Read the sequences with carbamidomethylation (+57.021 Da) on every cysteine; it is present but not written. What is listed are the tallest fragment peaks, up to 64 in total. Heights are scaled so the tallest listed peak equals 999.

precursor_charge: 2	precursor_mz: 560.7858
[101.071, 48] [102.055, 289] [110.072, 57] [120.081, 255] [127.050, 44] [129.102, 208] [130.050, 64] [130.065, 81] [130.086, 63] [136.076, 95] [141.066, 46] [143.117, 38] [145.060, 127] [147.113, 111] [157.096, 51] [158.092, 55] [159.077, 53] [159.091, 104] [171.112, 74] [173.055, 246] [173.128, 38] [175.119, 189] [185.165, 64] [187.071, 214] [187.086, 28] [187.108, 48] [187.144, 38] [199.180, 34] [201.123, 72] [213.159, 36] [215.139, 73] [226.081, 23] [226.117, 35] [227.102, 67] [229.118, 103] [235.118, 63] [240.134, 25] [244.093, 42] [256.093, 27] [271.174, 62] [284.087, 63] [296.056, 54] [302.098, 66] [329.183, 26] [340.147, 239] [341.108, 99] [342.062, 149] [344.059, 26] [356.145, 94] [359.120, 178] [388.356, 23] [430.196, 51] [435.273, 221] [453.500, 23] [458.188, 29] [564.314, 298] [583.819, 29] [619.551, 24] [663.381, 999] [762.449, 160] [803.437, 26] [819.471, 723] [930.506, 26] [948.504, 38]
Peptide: DGEGVVEFLR, probability 0.99
Modifications: none
Monoisotopic mass: 1119.5560 Da
Precursor mass error: +0.9 ppm
Explained intensity: 69%
Bond coverage: 7 of 9
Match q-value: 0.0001
Source protein: Serine/arginine-rich splicing factor 9 (srsf9, F1QVC6)
Location: 143-152
Measured neutral mass: 1119.557 Da
Explained peaks: 663.381 [y5]; 819.471 [y7]; 564.314 [y4]; 102.055 [imm. E]; 120.081 [imm. F]; 173.055 [b2]; 435.273 [y3]; 187.071 [internal GE]; 129.102 [internal GV-CO]; 175.119 [y1]; 359.120 [b4]; 762.449 [y6]; 145.060 [a2]; 229.118 [internal VE]; 341.108 [b4-H2O]; 201.123 [internal VE-CO]; 302.098 [b3]; 284.087 [b3-H2O]; 271.174 [y2-NH3]; 158.092 [y1-NH3]; 159.077 [internal GE-CO]; 157.096 [internal GV]; 430.196 [a5]; 244.093 [internal GEG]; 458.188 [b5]; 930.506 [y8-H2O]; 226.081 [internal GEG-H2O]

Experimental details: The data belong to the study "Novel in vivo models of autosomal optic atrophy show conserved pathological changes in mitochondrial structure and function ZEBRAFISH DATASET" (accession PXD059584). The sample was prepared from Danio rerio. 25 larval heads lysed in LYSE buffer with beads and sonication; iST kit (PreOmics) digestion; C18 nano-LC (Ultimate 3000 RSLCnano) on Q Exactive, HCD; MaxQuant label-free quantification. Experimental condition: material: larval heads. Digestion enzyme: trypsin. Measured on Q Exactive. These are deconvoluted peaks, so an ion of higher charge, the precursor included, can appear at its 1+ m/z.